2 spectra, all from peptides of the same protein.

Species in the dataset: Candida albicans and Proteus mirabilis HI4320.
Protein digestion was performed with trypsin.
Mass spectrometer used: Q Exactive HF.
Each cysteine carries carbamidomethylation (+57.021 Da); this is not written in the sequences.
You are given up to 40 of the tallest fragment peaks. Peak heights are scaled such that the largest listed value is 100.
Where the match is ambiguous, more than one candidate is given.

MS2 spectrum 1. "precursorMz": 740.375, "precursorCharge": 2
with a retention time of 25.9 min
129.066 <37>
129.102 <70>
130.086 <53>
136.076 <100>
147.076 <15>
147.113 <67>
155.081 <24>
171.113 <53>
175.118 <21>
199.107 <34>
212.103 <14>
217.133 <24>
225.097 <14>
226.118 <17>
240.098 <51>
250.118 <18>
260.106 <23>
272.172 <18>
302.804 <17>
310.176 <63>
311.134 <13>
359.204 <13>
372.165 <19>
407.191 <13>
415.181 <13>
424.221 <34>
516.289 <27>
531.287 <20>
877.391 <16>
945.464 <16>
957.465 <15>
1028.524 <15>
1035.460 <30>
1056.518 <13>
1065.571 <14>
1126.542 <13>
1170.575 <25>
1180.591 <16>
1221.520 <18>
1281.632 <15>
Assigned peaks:
mz,ion
147.113,y1
310.176,y2
424.221,y3
1065.571,y9
1180.591,y10
1281.632,y11
199.107,b2
415.181,b4
957.465,b9
1056.518,b10
1170.575,b11
129.102,y1-H2O
130.086,y1-NH3
407.191,y3-NH3
171.113,a2
136.076,immonium Y
Match: TPTDADRVTVNYK
Match confidence: 0.99
Not ruled out: -

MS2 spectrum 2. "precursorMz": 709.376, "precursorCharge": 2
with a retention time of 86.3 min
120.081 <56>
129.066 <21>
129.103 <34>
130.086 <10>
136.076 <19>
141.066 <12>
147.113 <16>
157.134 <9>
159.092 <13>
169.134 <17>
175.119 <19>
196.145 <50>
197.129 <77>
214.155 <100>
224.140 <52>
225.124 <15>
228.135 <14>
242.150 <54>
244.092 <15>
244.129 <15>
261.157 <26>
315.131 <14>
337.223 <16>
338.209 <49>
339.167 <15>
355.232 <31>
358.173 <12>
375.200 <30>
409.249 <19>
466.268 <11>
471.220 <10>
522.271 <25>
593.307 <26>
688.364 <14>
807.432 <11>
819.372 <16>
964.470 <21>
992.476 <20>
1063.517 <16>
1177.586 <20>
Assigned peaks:
mz,ion
147.113,y1
261.157,y2
375.200,y3
522.271,y4
593.307,y5
992.476,y9
1063.517,y10
242.150,b2
355.232,b3
129.103,y1-H2O
130.086,y1-NH3
244.129,y2-NH3
358.173,y3-NH3
819.372,y7-NH3
224.140,b2-H2O
225.124,b2-NH3
337.223,b3-H2O
338.209,b3-NH3
409.249,b4-NH3
466.268,b5-NH3
807.432,b8-H2O
214.155,a2
129.066,internal AG
228.135,internal VQ
244.092,internal QD
315.131,internal QDA
120.081,immonium F
Match: QLLAGVQDAFNNK
Match confidence: 0.99
Not ruled out: -

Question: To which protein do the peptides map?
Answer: Peptidyl-prolyl cis-trans isomerase (fkpA, B4EYW5, Proteus mirabilis).

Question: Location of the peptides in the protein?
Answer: QLLAGVQDAFNNK (75-87), TPTDADRVTVNYK (157-169).

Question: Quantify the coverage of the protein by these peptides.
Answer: Covered residues: 26/249 (10%).